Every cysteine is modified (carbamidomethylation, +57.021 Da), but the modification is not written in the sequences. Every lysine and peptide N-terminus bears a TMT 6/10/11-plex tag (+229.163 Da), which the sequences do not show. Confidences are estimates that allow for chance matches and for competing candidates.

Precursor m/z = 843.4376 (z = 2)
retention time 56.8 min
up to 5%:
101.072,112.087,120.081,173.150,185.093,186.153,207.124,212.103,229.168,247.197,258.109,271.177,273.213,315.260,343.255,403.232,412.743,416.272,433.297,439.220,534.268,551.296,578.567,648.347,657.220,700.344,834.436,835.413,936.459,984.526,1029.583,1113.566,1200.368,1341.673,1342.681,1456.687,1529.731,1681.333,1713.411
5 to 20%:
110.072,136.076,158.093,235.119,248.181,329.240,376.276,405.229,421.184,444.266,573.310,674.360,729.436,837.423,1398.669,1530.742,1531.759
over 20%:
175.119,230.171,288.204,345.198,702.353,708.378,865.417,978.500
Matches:
- DVEEYIPHADLR, probability 99%
PTMs: only the fixed ones; Error: -1.0 ppm; Matched intensity: 75%
Ion assignments: 175.12 y1 | 288.20 y2 | 403.23 y3 | 708.38 y6 | 984.53 y8 | 1113.57 y9 | 1341.67 y11 | 345.20 b1 | 444.27 b2 | 573.31 b3 | 702.35 b4 | 865.42 b5 | 978.50 b6 | 1398.67 b10 | 158.09 y1-NH3 | 271.18 y2-NH3 | 416.27 a2 | 674.36 a4 | 837.42 a5 | 834.44 precursor-H2O++ | 207.12 int(PH-CO) | 235.12 int(PH) | 421.18 int(PHAD) | 534.27 int(PHADL) | 110.07 H immonium | 112.09 R-NH3 immonium | 136.08 Y immonium | 230.17 cleaved tag | 1342.68 y11 M+1

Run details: The proteins had been digested by trypsin. Note that the data were acquired on Q Exactive with HCD fragmentation.